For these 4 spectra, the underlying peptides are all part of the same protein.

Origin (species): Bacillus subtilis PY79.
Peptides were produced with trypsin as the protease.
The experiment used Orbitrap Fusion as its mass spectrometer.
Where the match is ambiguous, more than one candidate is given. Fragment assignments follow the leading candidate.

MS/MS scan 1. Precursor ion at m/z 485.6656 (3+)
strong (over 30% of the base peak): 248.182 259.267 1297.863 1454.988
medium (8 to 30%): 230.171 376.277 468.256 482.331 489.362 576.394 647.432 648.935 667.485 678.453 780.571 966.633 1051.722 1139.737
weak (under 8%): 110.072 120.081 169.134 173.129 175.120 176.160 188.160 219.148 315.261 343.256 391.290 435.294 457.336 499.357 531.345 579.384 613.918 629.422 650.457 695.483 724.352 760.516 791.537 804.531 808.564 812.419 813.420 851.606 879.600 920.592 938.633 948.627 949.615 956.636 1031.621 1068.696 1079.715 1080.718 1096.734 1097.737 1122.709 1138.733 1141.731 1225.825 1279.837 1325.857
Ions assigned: 376.28 y1, 489.36 y2, 576.39 y3, 647.43 y4, 760.52 y5, 956.64 y7, 343.26 b1, 499.36 b2, 695.48 b4, 808.56 b5, 879.60 b6, 966.63 b7, 1079.72 b8, 629.42 y4-H2O, 938.63 y7-H2O, 482.33 b2-NH3, 579.38 b3-NH3, 678.45 b4-NH3, 791.54 b5-NH3, 948.63 b7-H2O, 949.62 b7-NH3, 315.26 a1, 667.49 a4, 780.57 a5, 851.61 a6, 1051.72 a8, 1454.99 precursor, 230.17 cleaved tag
Candidate: [TMT6plex]-IRPVIASIK[TMT6plex], 0.99

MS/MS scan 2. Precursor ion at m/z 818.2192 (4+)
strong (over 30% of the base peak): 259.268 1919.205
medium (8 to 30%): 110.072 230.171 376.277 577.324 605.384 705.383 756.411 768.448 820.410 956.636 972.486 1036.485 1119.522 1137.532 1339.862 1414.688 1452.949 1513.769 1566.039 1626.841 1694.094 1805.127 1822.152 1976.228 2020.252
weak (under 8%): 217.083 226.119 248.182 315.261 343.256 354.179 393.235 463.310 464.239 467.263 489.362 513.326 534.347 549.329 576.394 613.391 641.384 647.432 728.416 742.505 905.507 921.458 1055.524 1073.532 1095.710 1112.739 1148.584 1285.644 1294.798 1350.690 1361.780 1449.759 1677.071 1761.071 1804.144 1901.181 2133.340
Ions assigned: 376.28 y1, 489.36 y2, 576.39 y3, 647.43 y4, 956.64 y7, 1112.74 y8, 1339.86 y10, 1452.95 y11, 1566.04 y12, 1694.09 y13, 1822.15 y14, 1919.21 y15, 2020.25 y16, 2133.34 y17, 464.24 b2, 577.32 b3, 705.38 b4, 820.41 b5, 921.46 b6, 1036.49 b7, 1137.53 b8, 742.51 y5-H2O, 1095.71 y8-NH3, 1677.07 y13-NH3, 1804.14 y14-H2O, 1805.13 y14-NH3, 1901.18 y15-H2O, 513.33 b3-CH4SO, 641.38 b4-CH4SO, 756.41 b5-CH4SO, 972.49 b7-CH4SO, 1073.53 b8-CH4SO, 1119.52 b8-H2O, 549.33 a3, 217.08 internal-DT, 226.12 internal-PQ, 354.18 internal-PQQ, 467.26 internal-PQQL, 230.17 cleaved tag
Candidate: [TMT6plex]-M[Oxidation]SIQDTN[Deamidated]TITPQQLINIRPVIASIK[TMT6plex], 0.98

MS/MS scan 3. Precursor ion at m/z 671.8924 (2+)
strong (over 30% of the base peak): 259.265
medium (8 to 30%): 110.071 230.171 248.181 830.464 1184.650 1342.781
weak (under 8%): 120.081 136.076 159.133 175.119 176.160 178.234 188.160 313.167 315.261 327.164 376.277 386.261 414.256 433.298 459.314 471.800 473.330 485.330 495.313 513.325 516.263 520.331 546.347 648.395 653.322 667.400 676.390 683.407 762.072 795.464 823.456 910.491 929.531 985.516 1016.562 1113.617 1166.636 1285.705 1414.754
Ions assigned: 376.28 y1, 433.30 y2, 520.33 y3, 667.40 y4, 830.46 y5, 929.53 y6, 1016.56 y7, 414.26 b2, 513.33 b3, 676.39 b4, 823.46 b5, 910.49 b6, 495.31 b3-H2O, 386.26 a2, 485.33 a3, 648.40 a4, 795.46 a5, 1342.78 precursor, 120.08 imm F, 136.08 imm Y, 230.17 cleaved tag
Candidate: [TMT6plex]-PSVYFSGK[TMT6plex], 0.99

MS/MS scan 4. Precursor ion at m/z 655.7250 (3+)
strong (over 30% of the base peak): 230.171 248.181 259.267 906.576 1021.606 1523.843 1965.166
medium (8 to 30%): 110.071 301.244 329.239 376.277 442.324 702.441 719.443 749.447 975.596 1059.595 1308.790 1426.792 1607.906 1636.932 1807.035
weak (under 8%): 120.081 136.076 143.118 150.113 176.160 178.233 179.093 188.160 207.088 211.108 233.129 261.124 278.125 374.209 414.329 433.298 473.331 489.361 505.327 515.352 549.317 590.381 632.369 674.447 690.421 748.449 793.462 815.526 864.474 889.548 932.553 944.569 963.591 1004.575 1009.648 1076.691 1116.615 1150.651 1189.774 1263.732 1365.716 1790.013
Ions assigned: 376.28 y1, 906.58 y6, 1021.61 y7, 1150.65 y8, 1263.73 y9, 632.37 y9++, 1426.79 y10, 1523.84 y11, 1636.93 y12, 329.24 b1, 442.32 b2, 702.44 b4, 815.53 b5, 944.57 b6, 1059.60 b7, 1116.62 b8, 515.35 y2-NH3, 719.44 y4-NH3, 889.55 y6-NH3, 1004.58 y7-NH3, 301.24 a1, 414.33 a2, 674.45 a4, 1965.17 precursor, 233.13 internal-PY-CO, 261.12 internal-PY, 374.21 internal-LPY, 120.08 imm F, 136.08 imm Y, 230.17 cleaved tag
Candidate: [TMT6plex]-VLPYLEN[Deamidated]GIGFRK[TMT6plex], 0.99

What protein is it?
DNA-directed RNA polymerase subunit beta (rpoB, P37870).

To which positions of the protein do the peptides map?
PSVYFSGK (142-149), VLPYLENGIGFRK (318-330), MSIQDTNTITPQQLINIRPVIASIK (435-459), IRPVIASIK (451-459).

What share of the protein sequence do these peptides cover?
The peptides cover 46 of the 1193 residues, i.e. 4%.